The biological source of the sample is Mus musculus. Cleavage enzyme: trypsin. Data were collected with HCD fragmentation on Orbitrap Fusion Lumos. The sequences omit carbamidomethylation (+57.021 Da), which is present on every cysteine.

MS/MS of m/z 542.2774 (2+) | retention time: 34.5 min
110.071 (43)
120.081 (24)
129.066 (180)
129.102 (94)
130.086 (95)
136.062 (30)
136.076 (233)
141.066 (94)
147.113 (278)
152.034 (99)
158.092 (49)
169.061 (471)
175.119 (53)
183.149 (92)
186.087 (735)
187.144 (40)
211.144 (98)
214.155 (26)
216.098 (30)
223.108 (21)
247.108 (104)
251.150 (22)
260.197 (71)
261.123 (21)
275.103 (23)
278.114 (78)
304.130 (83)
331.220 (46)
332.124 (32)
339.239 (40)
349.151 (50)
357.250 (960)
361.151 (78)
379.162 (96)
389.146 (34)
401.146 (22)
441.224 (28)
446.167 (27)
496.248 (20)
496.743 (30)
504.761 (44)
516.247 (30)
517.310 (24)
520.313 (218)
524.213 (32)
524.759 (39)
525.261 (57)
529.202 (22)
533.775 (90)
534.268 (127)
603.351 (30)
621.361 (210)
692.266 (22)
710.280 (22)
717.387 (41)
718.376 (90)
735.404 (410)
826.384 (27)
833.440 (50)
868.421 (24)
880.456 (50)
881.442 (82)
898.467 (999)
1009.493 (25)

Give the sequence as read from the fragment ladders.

The neutral mass calculated from the precursor m/z 542.2774 and charge 2+ is 1082.540 Da.

y ladder, starting at 19.018 for water plus a proton, read from the C-terminus:
y1 147.113: +128.095 = K
y2 260.197: +113.084 = L/I
y3 357.250: +97.053 = P
y4 520.313: +163.063 = Y
y5 621.361: +101.048 = T
y6 735.404: +114.043 = N
y7 898.467: +163.063 = Y
Mass difference, last y ion to MH+: 185.08 = a gap that fits A + N, or G + Q (order open)

b ladder (N-terminus first), start = proton (1.007):
b2 186.087: +185.080 = a gap that fits A + N, or G + Q (order open)
b3 349.151: +163.064 = Y

Combined: [185.080 Da]YNTYPLK. These steps give only the mass of each gap. Leu and Ile weigh the same, so both are written L.

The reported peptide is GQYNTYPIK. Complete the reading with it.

Gap 185.080 -> GQ (185.080)
Total: 1082.540 Da calculated, 1082.540 Da from the precursor.

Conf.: 99%
Peaks accounted for:
| m/z | ion |
|---|---|
| 129.10 | y1-H2O |
| 130.09 | y1-NH3 |
| 136.08 | imm Y |
| 147.11 | y1 |
| 158.09 | a2 |
| 169.06 | b2-NH3 |
| 183.15 | int(PI-CO) |
| 186.09 | b2 |
| 211.14 | int(PI) |
| 216.10 | int(NT) |
| 260.20 | y2 |
| 261.12 | int(YP) |
| 278.11 | int(YN) |
| 332.12 | b3-NH3 |
| 339.24 | y3-H2O |
| 349.15 | b3 |
| 357.25 | y3 |
| 361.15 | int(YNT-H2O) |
| 379.16 | int(YNT) |
| 441.22 | y7-NH3^2 |
| 446.17 | b4-NH3 |
| 504.76 | y8-H2O^2 |
| 520.31 | y4 |
| 603.35 | y5-H2O |
| 621.36 | y5 |
| 710.28 | b6-NH3 |
| 717.39 | y6-H2O |
| 718.38 | y6-NH3 |
| 735.40 | y6 |
| 880.46 | y7-H2O |
| 881.44 | y7-NH3 |
| 898.47 | y7 |
| 1009.49 | y8-NH3 |